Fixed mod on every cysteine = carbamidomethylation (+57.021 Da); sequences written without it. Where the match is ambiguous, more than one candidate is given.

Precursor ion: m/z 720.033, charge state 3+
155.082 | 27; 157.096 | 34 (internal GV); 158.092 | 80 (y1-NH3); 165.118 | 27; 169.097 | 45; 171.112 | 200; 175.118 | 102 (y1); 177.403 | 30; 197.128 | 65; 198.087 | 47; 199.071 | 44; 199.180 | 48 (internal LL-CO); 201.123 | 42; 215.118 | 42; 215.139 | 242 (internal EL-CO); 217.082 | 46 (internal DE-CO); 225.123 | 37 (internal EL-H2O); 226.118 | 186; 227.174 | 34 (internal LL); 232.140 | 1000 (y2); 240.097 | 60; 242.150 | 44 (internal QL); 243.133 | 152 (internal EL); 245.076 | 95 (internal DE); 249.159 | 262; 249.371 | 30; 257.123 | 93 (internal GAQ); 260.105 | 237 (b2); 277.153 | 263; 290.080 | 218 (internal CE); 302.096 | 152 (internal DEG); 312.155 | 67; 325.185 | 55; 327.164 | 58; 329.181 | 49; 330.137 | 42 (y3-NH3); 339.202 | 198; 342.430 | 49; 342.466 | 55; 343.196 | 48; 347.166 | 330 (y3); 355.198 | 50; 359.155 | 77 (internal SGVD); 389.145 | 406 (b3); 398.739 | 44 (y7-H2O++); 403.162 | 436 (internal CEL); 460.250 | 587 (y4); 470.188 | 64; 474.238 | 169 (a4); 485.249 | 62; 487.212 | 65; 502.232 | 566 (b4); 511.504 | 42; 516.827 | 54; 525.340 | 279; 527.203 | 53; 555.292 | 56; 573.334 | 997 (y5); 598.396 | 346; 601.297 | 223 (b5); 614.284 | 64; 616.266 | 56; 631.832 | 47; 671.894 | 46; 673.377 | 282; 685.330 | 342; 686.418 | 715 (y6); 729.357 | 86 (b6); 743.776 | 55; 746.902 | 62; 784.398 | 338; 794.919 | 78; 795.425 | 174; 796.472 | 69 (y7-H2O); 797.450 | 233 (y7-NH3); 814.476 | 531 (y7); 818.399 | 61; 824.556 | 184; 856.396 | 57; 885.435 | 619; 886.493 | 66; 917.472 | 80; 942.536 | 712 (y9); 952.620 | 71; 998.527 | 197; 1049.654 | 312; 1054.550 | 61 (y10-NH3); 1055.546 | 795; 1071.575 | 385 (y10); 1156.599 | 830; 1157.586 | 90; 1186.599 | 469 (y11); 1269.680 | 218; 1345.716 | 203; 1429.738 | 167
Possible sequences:
1. VCELVQSGVDEGAQLLLDGR [high, 99%]
Molecular formula: C90H152N26O33S | Explained intensity: 53% | Bonds covered: 15 of 19 | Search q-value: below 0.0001

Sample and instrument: Sample organism: Mytilus edulis. Proteins were cut into peptides with trypsin. The measurements were made on Q Exactive.